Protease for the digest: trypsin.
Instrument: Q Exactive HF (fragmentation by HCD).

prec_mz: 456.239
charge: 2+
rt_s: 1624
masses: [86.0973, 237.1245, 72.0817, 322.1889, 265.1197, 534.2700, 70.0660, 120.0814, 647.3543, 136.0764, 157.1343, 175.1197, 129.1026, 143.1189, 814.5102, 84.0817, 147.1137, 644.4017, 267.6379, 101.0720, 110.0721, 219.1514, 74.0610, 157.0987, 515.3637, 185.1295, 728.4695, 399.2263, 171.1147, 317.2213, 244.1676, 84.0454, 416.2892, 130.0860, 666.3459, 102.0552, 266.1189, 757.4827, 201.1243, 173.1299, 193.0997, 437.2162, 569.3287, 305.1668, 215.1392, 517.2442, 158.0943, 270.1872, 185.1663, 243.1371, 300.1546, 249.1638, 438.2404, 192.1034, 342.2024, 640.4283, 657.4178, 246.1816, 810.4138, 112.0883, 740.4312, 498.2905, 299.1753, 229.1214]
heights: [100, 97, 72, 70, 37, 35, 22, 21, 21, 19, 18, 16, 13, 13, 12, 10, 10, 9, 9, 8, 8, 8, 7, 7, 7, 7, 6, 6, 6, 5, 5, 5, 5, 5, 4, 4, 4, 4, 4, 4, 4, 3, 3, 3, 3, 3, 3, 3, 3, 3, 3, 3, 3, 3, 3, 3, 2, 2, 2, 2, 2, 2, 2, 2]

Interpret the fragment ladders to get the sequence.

For the precursor at m/z 456.239 in charge state 2+, the neutral mass is 910.463 Da.

y ladder (C-terminus first), start = water + proton (19.018):
y1 175.1197: +156.1019 = R
y2 322.1889: +147.0692 = F
y3 437.2162: +115.0273 = D
y4 534.2700: +97.0538 = P
y5 647.3543: +113.0843 = L/I
y6 810.4138: +163.0595 = Y
The last y ion falls 101.06 short of MH+, which corresponds to T

It matches TYLPDFR, which is 910.455 Da by calculation. Telling L from I takes more than these masses.

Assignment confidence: confident, 99%
Peak annotations:
175.1197 y1
322.1889 y2
437.2162 y3
534.2700 y4
267.6379 y4²⁺
647.3543 y5
810.4138 y6
265.1197 b2
158.0943 y1-NH3
517.2442 y4-NH3
74.0610 a1
237.1245 a2
70.0660 imm(P)
86.0973 imm(L/I)
112.0883 imm(R-NH3)
120.0814 imm(F)
136.0764 imm(Y)